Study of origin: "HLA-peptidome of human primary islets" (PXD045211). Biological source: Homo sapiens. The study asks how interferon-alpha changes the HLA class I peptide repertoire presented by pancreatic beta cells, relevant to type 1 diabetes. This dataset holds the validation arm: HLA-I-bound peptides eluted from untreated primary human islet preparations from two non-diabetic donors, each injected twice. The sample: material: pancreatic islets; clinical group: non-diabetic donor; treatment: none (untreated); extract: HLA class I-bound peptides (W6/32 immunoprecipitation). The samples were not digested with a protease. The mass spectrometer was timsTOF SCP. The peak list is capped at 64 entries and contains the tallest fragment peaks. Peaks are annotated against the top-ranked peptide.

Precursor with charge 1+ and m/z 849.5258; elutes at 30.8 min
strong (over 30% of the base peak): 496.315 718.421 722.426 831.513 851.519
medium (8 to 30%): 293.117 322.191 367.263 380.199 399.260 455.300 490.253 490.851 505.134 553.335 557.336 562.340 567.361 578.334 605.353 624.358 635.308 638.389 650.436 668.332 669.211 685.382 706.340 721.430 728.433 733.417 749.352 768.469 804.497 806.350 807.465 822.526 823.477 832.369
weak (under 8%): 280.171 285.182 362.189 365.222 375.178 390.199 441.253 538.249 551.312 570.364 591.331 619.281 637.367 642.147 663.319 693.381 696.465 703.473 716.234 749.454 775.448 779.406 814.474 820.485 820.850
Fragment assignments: 399.260 -> y4 | 496.315 -> y5 +P | 553.335 -> y6 +G | 624.358 -> y7 +A | 721.430 -> y8 +P | 605.353 -> b7 | 718.421 -> b8 +I | 831.513 -> parent-H2O | 365.222 -> int PPGI
Leading candidate: KPAGPPGIL
Chance of being right: 0.99
Error: +7.7 ppm
Bond coverage: 7 of 8
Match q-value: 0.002
Species: Homo sapiens
Precursor neutral mass: 848.519 Da